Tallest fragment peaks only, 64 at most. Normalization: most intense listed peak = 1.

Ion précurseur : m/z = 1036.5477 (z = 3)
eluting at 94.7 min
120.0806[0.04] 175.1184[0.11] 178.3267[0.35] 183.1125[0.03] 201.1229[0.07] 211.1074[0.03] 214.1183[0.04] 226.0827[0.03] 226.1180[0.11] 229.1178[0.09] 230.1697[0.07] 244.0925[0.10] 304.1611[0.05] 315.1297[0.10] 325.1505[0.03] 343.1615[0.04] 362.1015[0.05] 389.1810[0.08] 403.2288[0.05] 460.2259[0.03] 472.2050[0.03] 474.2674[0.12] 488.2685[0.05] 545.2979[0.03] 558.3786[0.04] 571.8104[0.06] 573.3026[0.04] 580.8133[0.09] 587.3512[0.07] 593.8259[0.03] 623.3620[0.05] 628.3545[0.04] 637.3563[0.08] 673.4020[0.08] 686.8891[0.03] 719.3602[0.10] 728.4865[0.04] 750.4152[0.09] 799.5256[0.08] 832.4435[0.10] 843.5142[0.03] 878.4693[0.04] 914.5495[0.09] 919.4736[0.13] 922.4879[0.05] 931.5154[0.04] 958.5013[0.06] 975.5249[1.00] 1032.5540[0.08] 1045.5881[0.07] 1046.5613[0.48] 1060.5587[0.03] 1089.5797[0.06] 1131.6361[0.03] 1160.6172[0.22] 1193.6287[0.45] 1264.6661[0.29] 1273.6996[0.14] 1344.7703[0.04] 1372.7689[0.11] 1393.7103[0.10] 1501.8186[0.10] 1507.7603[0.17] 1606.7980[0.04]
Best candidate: AGLSLK(+229.16)DMDLVEVNEAFAPQYLAVER (prob. 99%)
Modifications: a TMT 6/10/11-plex tag on K6
Formula: C136[13C]4H224N33[15N]O43S
Calculated mass: 3106.6212 Da
Mass error: +0.0 ppm
Explained intensity: 82%
Cleavages seen: 20 of 25
Taxon: Homo sapiens
Observed mass: 3106.621 Da
Order not fixed by the main ion series: A1-K6
Annotated peaks: 175.12 -> y1, 304.16 -> y2, 403.23 -> y3, 474.27 -> y4, 587.35 -> y5, 750.42 -> y6, 878.47 -> y7, 975.52 -> y8, 488.27 -> y8++, 1046.56 -> y9, 1193.63 -> y10, 1264.67 -> y11, 1393.71 -> y12, 1507.76 -> y13, 799.53 -> b6, 914.55 -> b7, 1045.59 -> b8, 1160.62 -> b9, 580.81 -> b9++, 1273.70 -> b10, 637.36 -> b10++, 1372.77 -> b11, 686.89 -> b11++, 1501.82 -> b12, 922.49 -> b15++, 958.50 -> y8-NH3, 571.81 -> b9-H2O++, 628.35 -> b10-H2O++, 1344.77 -> a11, 183.11 -> int. LS-H2O, 201.12 -> int. LS, 214.12 -> int. VN, 226.08 -> int. NE-H2O, 226.12 -> int. PQ, 229.12 -> int. DL, 244.09 -> int. NE, 315.13 -> int. NEA, 325.15 -> int. EVN-H2O, 343.16 -> int. EVN, 362.10 -> int. DMD, 389.18 -> int. PQY, 472.21 -> int. EVNE, 558.38 -> int. SLK(+229.16), 573.30 -> int. PQYLA, 719.36 -> int. K(+229.16)DMD, 120.08 -> imm(F), 230.17 -> tag ion

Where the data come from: Biological source: Homo sapiens. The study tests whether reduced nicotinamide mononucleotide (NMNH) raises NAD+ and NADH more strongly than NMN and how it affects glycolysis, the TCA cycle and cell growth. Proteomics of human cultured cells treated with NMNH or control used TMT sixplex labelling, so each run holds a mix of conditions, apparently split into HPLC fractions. Protease: trypsin. Spectra were acquired by HCD fragmentation; the instrument was Orbitrap Fusion Lumos.